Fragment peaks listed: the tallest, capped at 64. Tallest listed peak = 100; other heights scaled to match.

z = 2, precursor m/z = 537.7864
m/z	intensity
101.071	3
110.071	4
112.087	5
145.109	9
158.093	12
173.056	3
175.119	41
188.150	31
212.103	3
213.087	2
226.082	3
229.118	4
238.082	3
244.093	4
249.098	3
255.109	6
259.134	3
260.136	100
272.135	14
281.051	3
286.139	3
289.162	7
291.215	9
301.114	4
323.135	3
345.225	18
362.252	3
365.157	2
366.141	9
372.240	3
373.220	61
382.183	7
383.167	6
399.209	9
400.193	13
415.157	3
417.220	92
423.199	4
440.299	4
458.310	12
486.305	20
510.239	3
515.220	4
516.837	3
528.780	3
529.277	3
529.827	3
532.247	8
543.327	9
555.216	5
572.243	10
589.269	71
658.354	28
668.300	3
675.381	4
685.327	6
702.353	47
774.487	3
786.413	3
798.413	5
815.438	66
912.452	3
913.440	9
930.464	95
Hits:
* (+144.10)-DLIGDQNR, confident
Mods: an iTRAQ 4-plex tag on the N-terminus
Calculated monoisotopic mass: 1073.5587 Da
Error: -0.4 ppm
Intensity explained: 74%
Bonds covered: 7 of 7
Source protein: Myoferlin (Myof, Q69ZN7)
Explained peaks: y1 (175.119) | y2 (289.162) | y3 (417.220) | y4 (532.247) | y5 (589.269) | y6 (702.353) | y7 (815.438) | b1 (260.136) | b2 (373.220) | b3 (486.305) | b4 (543.327) | b5 (658.354) | b6 (786.413) | y1-NH3 (158.093) | y2-NH3 (272.135) | y3-H2O (399.209) | y3-NH3 (400.193) | y4-NH3 (515.220) | y5-NH3 (572.243) | y6-NH3 (685.327) | y7-NH3 (798.413) | a2 (345.225) | a3 (458.310) | p-H2O++ (528.780) | p-NH3++ (529.277) | GD internal (173.056) | DQ internal (244.093) | IGD internal (286.139) | GDQ internal (301.114) | GDQN internal (415.157) | imm(Q) (101.071) | imm(R-NH3) (112.087) | tag ion (145.109)

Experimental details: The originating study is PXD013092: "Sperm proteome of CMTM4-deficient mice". Source organism: Mus musculus. Recorded for this sample: material: sperm; itraq mix: Cmtm4 knockout and wild type. The proteins were cleaved with trypsin. Note that the instrument was Q Exactive.